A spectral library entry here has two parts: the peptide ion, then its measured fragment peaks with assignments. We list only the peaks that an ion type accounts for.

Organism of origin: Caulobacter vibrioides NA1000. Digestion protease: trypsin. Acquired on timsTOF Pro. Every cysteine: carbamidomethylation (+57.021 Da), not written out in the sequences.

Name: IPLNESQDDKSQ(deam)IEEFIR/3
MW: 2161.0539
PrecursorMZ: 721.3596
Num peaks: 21
211.145 31 b2
216.098 27 SQ internal
421.248 21 b4-17
435.270 35 y3
438.271 30 b4
564.312 26 y4
567.308 34 b5
575.810 22 y9^2
576.312 28 y9^2+i
633.327 30 y10^2
676.317 18 y5-17
693.355 104 y5
715.691 36 prec-17^3
806.443 27 y6
897.426 50 b8
1022.519 59 y8
1595.743 109 y13
1838.849 175 y15
1951.921 216 y16
2048.984 864 y17
2162.060 999 prec
Estimated confidence: 95%

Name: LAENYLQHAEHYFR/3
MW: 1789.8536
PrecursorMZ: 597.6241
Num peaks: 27
278.111 34 NY internal
305.163 51 y2-17
315.132 85 AEN internal
389.145 62 ENY-18 internal
405.216 32 YLQ internal
407.154 163 ENY internal
485.247 64 y3
520.236 40 ENYL internal
605.283 75 y4-17
622.311 226 y4
730.357 51 y11-18^2
730.831 41 y11-17^2
751.347 200 y5
822.385 438 y6
830.890 80 y13-17^2
959.447 531 y7
1069.498 135 y8-18
1070.485 199 y8-17
1087.504 157 y8
1200.587 322 y9
1363.655 343 y10
1477.702 421 y11
1588.730 332 y12-18
1589.710 176 y12-17
1606.737 763 y12
1677.774 999 y13
1790.861 247 prec
Estimated confidence: 99%

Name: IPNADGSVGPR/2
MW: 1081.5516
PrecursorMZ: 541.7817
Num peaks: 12
212.101 20 PN internal
283.140 20 PNA internal
325.187 29 b3
329.192 52 y3
476.725 59 y10-17^2
572.315 139 y6
655.299 25 b7
687.342 171 y7
758.376 168 y8
872.422 498 y9
969.476 999 y10
1082.558 348 prec
Estimated confidence: 99%

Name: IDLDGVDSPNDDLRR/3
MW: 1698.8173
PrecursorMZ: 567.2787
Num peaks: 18
394.703 33 y6^2
434.722 52 y7-17^2
443.226 45 y7^2
444.302 63 y3
457.234 30 b4
535.748 84 y9-17^2
544.263 89 y9^2
559.328 77 y4
671.310 36 y12-17^2
679.817 242 y12^2
680.315 274 y12^2+i
784.866 154 y14-18^2
868.418 34 y7-17
972.489 378 y8
1087.505 62 y9
1243.600 768 y11
1471.711 999 y13
1586.733 970 y14
Estimated confidence: 99%